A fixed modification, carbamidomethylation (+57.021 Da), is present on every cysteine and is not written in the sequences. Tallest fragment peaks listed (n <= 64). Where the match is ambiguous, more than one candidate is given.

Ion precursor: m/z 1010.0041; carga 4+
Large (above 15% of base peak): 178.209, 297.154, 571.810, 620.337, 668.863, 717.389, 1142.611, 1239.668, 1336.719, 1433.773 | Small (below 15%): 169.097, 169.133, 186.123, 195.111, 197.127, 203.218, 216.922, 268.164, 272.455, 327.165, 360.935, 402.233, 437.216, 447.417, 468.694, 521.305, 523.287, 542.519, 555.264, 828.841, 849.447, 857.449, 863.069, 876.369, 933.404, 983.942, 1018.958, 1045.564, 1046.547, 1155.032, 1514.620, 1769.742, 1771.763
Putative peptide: LGDEDVTDDPWRDPSAPVALGTPAQPPPPPVYVNAPTGK, 0.90
PTMs: none | Monoisotopic mass: 4035.9854 Da | Backbone bonds with an ion: 10 of 38 | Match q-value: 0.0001
Peaks accounted for: 402.233 y(4); 849.447 y(8); 1045.564 y(10); 523.287 y(10)++; 1142.611 y(11); 571.810 y(11)++; 1239.668 y(12); 620.337 y(12)++; 1336.719 y(13); 668.863 y(13)++; 1433.773 y(14); 717.389 y(14)++; 1514.620 b(13); 1769.742 b(16); 1018.958 b(19)++; 186.123 y(2)-H2O; 876.369 b(16)-H2O++; 169.097 int. AP; 169.133 int. PV-CO; 195.111 int. PP; 197.127 int. PV; 268.164 int. APV; 297.154 int. PAQ; 327.165 int. GTPA; 555.264 int. DPWR

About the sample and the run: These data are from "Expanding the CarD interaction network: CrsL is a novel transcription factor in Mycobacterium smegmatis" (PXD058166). The sample originates from Mycolicibacterium smegmatis. Sample conditions: material: cells; genotype: ApeB-FLAG; treatment: anhydrotetracycline induction; dose: 10 ng/mL anhydrotetracycline; time: stationary phase (24 h); medium: Middlebrook 7H9 with 0.2% glycerol and 0.05% Tween 80; extract: anti-FLAG immunoprecipitation eluate. Proteins were cut into peptides with trypsin. Fragment spectra were generated by HCD and measured on Orbitrap Fusion Lumos.